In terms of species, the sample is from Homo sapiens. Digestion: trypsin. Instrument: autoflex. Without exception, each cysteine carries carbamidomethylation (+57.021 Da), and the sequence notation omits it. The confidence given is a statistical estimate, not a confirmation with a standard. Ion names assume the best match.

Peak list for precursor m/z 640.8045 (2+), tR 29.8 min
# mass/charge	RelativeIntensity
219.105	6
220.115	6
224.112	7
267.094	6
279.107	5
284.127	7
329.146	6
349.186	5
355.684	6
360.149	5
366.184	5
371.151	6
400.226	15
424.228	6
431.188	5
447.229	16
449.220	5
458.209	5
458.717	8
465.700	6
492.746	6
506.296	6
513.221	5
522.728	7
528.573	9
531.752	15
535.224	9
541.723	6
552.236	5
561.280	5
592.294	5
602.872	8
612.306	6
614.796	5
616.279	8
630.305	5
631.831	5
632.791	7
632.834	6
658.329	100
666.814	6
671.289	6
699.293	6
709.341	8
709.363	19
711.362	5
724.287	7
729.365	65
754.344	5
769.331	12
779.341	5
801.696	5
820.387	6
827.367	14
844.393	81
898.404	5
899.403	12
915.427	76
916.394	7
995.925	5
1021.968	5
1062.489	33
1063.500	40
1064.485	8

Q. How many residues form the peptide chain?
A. Residue count: 11.

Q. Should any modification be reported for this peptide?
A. Negative.

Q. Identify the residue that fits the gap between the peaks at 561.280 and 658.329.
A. The gap comes to 97.049. The residue that fits is proline (P), residue mass 97.053.

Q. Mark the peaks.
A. 447.229 (y3); 561.280 (y4); 658.329 (y5); 729.365 (y6); 844.393 (y7); 915.427 (y8); 1062.489 (y9); 531.752 (y9^2+); 366.184 (b3); 552.236 (b5); 827.367 (y7-NH3); 898.404 (y8-NH3); 449.220 (y8-H2O^2+); 1063.500 (y9 13C)

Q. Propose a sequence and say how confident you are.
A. FAFADAPNHYK [confident]

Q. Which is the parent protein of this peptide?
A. TBC1 domain family member 22A (TBC1D22A, Q8WUA7), residues 506 to 516.

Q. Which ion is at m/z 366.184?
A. m/z 366.184, ion b3, the first 3 residues (FAF), charge 1+.

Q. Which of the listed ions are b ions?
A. b3 and b5.

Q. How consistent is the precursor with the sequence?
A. The m/z should be 640.8066 in theory, so the error is -3.2 ppm.